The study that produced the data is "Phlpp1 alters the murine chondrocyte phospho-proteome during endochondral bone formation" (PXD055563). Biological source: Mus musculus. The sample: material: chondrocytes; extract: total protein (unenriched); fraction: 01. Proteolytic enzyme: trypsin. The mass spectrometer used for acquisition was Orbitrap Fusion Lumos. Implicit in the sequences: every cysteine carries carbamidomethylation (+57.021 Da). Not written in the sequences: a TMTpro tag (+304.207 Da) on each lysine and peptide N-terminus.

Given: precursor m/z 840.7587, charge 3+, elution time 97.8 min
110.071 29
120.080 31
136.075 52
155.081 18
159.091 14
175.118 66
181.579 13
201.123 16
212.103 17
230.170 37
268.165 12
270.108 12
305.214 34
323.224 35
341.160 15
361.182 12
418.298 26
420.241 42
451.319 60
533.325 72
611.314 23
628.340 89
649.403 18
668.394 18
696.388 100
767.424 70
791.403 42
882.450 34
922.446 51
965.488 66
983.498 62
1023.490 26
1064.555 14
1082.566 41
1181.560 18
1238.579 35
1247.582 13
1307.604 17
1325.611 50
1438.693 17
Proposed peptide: DLYAN[+0.9840]TVLSGGTTMYPGIADR - tentative; else DLYAN[+0.9840]TVLSGGTTMYPGLADR - tentative
Leucine and isoleucine cannot be told apart here.
Matched peaks under the best match: y1 = 175.118; y3 = 361.182; y6 = 628.340; y7 = 791.403; y8 = 922.446; y9 = 1023.490; y11 = 1181.560; y12 = 1238.579; y13 = 1325.611; y14 = 1438.693; b1 = 420.241; b2 = 533.325; b3 = 696.388; b4 = 767.424; b5 = 882.450; b6 = 983.498; b7 = 1082.566; y6-NH3 = 611.314; y13-H2O = 1307.604; b6-H2O = 965.488; b7-H2O = 1064.555; a3 = 668.394; int(PG) = 155.081; int(TV) = 201.123; int(PGI) = 268.165; immonium Y = 136.075; whole tag = 305.214